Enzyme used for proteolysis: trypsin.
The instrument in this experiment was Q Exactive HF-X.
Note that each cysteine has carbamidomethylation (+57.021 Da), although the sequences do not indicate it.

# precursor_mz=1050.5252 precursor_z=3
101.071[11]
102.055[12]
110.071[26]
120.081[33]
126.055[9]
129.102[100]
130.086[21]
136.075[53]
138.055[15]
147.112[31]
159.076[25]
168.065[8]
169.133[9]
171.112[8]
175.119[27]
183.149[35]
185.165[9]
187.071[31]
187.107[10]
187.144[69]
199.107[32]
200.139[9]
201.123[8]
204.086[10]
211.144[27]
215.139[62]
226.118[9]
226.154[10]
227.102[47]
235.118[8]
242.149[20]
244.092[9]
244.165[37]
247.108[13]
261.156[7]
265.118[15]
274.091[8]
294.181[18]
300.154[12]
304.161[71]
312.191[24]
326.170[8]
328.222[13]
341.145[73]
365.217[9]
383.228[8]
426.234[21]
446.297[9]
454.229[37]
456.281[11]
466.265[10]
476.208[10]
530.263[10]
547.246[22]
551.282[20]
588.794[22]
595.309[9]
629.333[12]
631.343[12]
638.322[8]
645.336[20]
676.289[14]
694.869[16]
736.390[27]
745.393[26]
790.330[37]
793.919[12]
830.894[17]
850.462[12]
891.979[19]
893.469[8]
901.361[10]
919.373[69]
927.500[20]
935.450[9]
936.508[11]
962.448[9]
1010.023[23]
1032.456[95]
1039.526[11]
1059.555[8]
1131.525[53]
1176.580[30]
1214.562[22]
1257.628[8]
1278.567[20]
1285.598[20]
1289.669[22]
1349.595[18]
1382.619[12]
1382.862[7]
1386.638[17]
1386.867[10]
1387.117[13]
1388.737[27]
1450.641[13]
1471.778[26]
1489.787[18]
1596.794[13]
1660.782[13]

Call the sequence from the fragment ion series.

Precursor m/z 1050.5252 at 3+ works out to 3148.554 Da neutral mass.

For the y series, read from the C-terminus and start from water plus a proton (19.018):
y1 175.119: +156.101 = R
y2 304.161: +129.042 = E
y4 476.208: +172.047 = maybe D + G; order not shown
y5 547.246: +71.038 = A
y6 676.289: +129.043 = E
y7 790.330: +114.041 = N
y8 919.373: +129.043 = E
y9 1032.456: +113.083 = L/I
y10 1131.525: +99.069 = V
y11 1278.567: +147.042 = M(+15.99)
y12 1349.595: +71.028 = A
y13 1450.641: +101.046 = T
y15 1660.782: +210.141 = maybe L/I + P; order not shown
From the last y ion up to MH+: 1488.78 = a gap that this step does not resolve

b ions: N-terminus first, starting mass one proton (1.007):
b2 215.139: +214.132 = maybe L/I + T; order not shown
b3 328.222: +113.083 = L/I
b4 456.281: +128.059 = Q
b ion 1039.526: +583.245 = a gap that this step does not resolve
b ion 1176.580: +137.054 = H
b ion 1289.669: +113.089 = L/I
b ion 1388.737: +99.068 = V
b ion 1489.787: +101.050 = T

Result: <gap 214.132>LQ<gap 583.245>HLVT<gap 210.141>TAM[Oxidation]VLENEA<gap 172.047>ER, incomplete where a mass is shown. L = Leu or Ile.

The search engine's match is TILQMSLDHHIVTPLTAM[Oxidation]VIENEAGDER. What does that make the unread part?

214.132 Da is TI, whose residues add up to 214.132.
583.245 Da is MSLDH, whose residues add up to 583.242.
210.141 Da is PL, whose residues add up to 210.137.
172.047 Da is GD, whose residues add up to 172.048.
Calculated mass 3148.553 Da; observed 3148.554 Da.

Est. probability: 0.99
What each peak is: 1032.456 y9 | 304.161 y2 | 187.144 a2 | 919.373 y8 | 215.139 b2 | 1131.525 y10 | 790.330 y7 | 183.149 int PL-CO | 199.107 int TP | 1176.580 b10 | 736.390 b13-H2O 2+ | 175.119 y1 | 1388.737 b12 | 211.144 int PL | 1471.778 b13-H2O | 745.393 b13 2+ | 110.071 imm. H | 312.191 int TPL | 1010.023 b18 2+ | 547.246 y5 | 1289.669 b11 | 1214.562 y11-CH4SO | 588.794 b10 2+ | 927.500 b17-H2O 2+ | 242.149 int LQ | 1285.598 y12-CH4SO | 1278.567 y11 | 645.336 b11 2+ | 891.979 b16-H2O 2+ | 294.181 int TPL-H2O | 1489.787 b13 | 1349.595 y12 | 1386.638 y13-CH4SO | 830.894 y15 2+ | 694.869 b12 2+ | 265.118 y5-H2O 2+ | 676.289 y6 | 1450.641 y13 | 1660.782 y15 | 328.222 b3 | 629.333 int PLTAM[Oxidation]V | 102.055 imm. E | 850.462 b15 2+ | 793.919 b14 2+ | 101.071 imm. Q | 1039.526 b9 | 456.281 b4 | 936.508 b17 2+ | 476.208 y4 | 530.263 int PLTAM[Oxidation] | 901.361 y8-H2O | 244.092 int EN | 383.228 int PLTA | 201.123 int SL | 171.112 int TP-CO | 1059.555 b19 2+